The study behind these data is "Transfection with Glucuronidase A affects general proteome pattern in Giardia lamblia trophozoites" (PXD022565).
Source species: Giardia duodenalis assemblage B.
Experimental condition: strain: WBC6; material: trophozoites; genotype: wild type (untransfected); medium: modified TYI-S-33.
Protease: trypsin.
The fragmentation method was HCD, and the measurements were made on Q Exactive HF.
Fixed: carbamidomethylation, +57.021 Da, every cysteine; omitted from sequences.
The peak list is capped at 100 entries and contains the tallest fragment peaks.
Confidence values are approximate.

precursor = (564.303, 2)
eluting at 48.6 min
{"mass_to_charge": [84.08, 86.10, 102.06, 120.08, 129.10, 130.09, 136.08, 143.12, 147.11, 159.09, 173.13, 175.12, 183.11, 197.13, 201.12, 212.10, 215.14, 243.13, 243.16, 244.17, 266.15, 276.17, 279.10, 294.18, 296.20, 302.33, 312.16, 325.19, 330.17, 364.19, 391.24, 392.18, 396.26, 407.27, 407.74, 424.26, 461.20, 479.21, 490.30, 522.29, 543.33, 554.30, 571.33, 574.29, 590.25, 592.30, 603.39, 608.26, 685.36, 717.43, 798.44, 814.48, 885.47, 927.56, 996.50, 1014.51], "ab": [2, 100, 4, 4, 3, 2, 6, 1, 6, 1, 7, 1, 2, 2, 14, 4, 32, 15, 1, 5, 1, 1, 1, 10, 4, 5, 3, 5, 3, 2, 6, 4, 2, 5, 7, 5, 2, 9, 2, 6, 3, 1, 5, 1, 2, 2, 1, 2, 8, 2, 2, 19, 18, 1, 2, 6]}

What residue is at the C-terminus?
Lysine (K).

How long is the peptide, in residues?
A total of 9 residues.

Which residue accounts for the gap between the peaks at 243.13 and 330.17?
The residue mass of serine (S) is 87.03, which matches the gap of 87.04.

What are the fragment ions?
y1 +K = 147.11; y2 +F = 294.18; y3 +I = 407.27; y4 +D = 522.29; y5 +Y = 685.36; y6 +L = 798.44; y7 +S = 885.47; y8 +E = 1014.51; b2 +IE = 243.13; b3 +S = 330.17; y1-H2O = 129.10; y1-NH3 = 130.09; y2-H2O = 276.17; y8-H2O = 996.50; b3-H2O = 312.16; a2 = 215.14; int. YD = 279.10; int. SLY = 364.19; int. LYD = 392.18; int. SLYD = 479.21; immonium K-NH3 = 84.08; immonium L/I = 86.10; immonium E = 102.06; immonium F = 120.08; immonium Y = 136.08

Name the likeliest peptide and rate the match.
IESLYDIFK (99%)
Looks chimeric with: ISIPNLVFPK (2+, m/z 564.34): b2 = 201.12; y2 = 244.17; y3 = 391.24; y4 = 490.30; y6 = 717.43; y7 = 814.48; y8 = 927.56